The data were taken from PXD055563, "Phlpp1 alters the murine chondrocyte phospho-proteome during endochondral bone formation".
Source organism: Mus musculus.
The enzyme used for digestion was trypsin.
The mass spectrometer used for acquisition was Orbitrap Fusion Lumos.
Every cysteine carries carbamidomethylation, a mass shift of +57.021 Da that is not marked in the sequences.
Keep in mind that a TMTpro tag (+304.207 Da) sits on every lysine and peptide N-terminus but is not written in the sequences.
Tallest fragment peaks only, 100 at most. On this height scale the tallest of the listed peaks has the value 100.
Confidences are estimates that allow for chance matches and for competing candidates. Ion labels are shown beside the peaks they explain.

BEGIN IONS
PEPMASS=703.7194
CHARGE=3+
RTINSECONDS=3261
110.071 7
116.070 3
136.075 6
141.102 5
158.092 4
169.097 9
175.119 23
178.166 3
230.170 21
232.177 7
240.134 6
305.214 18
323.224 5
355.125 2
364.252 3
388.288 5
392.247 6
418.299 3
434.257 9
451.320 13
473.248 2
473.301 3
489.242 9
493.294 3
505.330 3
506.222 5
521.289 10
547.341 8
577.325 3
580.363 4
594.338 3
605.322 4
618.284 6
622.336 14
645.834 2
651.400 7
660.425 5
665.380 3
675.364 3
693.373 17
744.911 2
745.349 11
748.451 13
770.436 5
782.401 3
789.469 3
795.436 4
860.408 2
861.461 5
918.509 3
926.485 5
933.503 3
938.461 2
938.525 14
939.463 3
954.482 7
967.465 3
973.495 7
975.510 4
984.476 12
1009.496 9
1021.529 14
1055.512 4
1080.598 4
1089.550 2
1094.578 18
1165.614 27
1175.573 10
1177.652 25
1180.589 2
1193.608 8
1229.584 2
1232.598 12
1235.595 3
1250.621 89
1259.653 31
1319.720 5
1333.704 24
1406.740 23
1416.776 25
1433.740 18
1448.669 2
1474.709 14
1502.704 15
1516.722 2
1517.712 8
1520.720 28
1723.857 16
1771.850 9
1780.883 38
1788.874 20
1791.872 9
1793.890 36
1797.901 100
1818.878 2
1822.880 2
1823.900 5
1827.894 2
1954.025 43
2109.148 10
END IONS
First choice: no confident match
Precursor neutral mass: 2108.136 Da